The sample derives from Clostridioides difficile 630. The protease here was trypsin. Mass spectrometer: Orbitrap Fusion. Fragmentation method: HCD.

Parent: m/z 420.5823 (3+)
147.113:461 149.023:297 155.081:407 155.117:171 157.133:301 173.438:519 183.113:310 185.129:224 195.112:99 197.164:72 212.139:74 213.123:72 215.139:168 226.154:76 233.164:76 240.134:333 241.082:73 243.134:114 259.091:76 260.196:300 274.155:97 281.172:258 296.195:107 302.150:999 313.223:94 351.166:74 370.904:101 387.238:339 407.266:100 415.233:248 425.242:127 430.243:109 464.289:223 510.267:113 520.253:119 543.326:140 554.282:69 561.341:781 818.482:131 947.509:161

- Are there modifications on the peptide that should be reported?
  No, none.

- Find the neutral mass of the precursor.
  1258.725 Da; that is (m/z − 1.00728) times 3.

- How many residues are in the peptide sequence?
  The peptide has 11 residues.

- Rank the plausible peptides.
  KALEEKPGFIK (99%)

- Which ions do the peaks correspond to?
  {"147.113": "y1", "260.196": "y2", "407.266": "y3", "464.289": "y4", "561.341": "y5", "281.172": "y5^2", "818.482": "y7", "947.509": "y8", "313.223": "b3", "183.113": "b2-NH3", "296.195": "b3-NH3", "425.242": "b4-NH3", "213.123": "b4-NH3^2", "554.282": "b5-NH3", "302.150": "internal PGF", "415.233": "internal PGFI", "430.243": "internal KPGF"}

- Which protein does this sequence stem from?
  Proline--tRNA ligase 2 (proS2, Q18CD7), residues 419 to 429.

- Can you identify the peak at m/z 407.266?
  m/z 407.266 is assigned as y3, that is, the last 3 residues (FIK), charge 1+.

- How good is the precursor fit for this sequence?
  That is an error of -2.7 ppm, since the calculated m/z is 420.5835.